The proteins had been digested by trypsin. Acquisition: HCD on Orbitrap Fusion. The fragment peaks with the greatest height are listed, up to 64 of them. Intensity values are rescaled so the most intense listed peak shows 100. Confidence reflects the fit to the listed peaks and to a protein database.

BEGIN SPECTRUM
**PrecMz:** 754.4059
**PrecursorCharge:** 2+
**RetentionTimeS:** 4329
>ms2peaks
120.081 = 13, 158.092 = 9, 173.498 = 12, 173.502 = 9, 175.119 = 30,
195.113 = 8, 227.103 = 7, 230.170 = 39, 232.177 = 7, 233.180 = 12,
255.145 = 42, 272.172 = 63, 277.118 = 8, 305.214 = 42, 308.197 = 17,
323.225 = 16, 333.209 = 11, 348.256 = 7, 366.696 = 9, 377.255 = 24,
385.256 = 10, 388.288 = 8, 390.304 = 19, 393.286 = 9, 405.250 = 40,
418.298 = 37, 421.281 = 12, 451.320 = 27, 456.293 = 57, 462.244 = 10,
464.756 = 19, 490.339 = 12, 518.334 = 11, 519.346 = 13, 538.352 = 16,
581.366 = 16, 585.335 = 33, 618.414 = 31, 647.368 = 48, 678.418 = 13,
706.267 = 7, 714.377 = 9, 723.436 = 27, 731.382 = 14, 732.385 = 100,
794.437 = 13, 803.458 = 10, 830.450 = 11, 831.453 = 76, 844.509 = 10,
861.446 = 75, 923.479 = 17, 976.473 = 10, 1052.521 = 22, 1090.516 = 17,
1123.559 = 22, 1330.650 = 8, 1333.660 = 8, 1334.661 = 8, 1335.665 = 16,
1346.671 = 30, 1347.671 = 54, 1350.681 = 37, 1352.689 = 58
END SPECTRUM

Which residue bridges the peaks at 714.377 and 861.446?
The difference is 147.069, which corresponds to phenylalanine (F), residue mass 147.068.

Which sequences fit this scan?
[TMTpro]-INDFEEAIPR (very high)

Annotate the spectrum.
immonium F: 120.08
y1-NH3: 158.09
y1: 175.12
y2-NH3: 255.15
y2: 272.17
intact tag: 305.21
y3: 385.26
a1: 390.30
b1: 418.30
y4: 456.29
y5: 585.34
b3: 647.37
y6: 714.38
b4: 794.44
y7: 861.45
b5: 923.48
y8: 976.47
b6: 1052.52
y9: 1090.52
b7: 1123.56